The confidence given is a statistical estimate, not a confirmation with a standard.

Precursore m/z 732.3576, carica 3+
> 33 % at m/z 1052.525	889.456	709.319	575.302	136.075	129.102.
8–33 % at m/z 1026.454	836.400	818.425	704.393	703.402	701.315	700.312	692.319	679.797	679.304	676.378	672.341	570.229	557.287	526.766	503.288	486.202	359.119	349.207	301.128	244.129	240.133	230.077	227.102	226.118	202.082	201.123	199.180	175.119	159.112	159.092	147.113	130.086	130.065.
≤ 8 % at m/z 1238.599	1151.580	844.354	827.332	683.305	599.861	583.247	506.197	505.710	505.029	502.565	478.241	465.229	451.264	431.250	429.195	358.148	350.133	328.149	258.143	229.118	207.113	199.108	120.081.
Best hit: NDEKNWGLSVYADKPETTK [0.99]
Modified residues: none; Elemental formula: C96H147N25O34; Precursor mass error: -1.5 ppm; Intensity explained: 60%; Bonds covered: 11 of 18; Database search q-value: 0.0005; Measured neutral mass: 2194.051 Da; Specificity: one end was not made by the enzyme
What each peak is: {"y_1-H2O": 129.102, "y_1-NH3": 130.086, "immonium Y": 136.075, "y_1": 147.113, "immonium W": 159.092, "int(PE-CO)": 199.108, "int(LS)": 201.123, "a_2": 202.082, "int(PE)": 227.102, "b_2": 230.077, "int(EK-H2O)": 240.133, "int(DK)": 244.129, "int(EK)": 258.143, "b_5++": 301.128, "int(PET)": 328.149, "y_3": 349.207, "int(YAD)": 350.133, "int(NWG)": 358.148, "b_3": 359.119, "int(PETT)": 429.195, "y_9++": 526.766, "y_5-H2O": 557.287, "y_5": 575.302, "b_5-H2O": 583.247, "y_6": 703.402, "y_7": 818.425, "b_7-NH3": 827.332, "b_7": 844.354, "y_8": 889.456, "b_9-H2O": 1026.454, "y_9": 1052.525}

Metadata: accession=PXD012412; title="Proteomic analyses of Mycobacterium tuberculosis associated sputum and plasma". The study covers Mycobacterium tuberculosis and Homo sapiens. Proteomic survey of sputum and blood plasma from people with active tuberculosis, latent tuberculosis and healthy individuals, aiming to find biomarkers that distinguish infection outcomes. Experimental condition: extract: FASP tryptic digest. Enzyme used for proteolysis: trypsin. Fragmentation was carried out by HCD, with Q Exactive as the instrument.